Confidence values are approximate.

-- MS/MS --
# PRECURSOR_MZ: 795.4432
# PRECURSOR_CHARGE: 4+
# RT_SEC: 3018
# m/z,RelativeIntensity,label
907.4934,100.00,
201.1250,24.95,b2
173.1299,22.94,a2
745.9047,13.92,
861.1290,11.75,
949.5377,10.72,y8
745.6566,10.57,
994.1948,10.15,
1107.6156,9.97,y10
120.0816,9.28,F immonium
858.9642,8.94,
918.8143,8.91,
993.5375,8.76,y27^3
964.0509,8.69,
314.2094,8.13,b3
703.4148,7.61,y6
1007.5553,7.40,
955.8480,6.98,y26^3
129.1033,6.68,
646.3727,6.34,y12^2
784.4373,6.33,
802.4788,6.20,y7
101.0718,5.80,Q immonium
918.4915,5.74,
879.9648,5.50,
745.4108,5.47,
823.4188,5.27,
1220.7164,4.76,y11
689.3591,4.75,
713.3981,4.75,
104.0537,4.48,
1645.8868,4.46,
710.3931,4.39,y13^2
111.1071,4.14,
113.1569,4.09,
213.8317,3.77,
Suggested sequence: TVIIGDPKSEKSDELFQALGTFVETLKGR, probability 0.90
Molecular formula: C142H232N36O46
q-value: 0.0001
Source protein: Glutamate/leucine/phenylalanine/valine dehydrogenase signature (DEACI_0616, A0A8S0X3C6)
Position in protein: 89-117
Taxon: Acididesulfobacillus acetoxydans
Order not fixed by the main ion series: T1-V2, I4-F16, G20-T21, E24-R29

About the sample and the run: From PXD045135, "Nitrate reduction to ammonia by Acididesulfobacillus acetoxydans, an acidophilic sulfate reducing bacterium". Taxon: Acididesulfobacillus acetoxydans. Recorded for this sample: strain: DSM 29876; material: cells; medium: anoxic basal medium with glycerol and yeast extract; time: mid-exponential phase; treatment: nitrate as electron acceptor (20 mM nitrate). The protein sample was treated with trypsin for digestion. These are HCD spectra acquired on Orbitrap Exploris 480.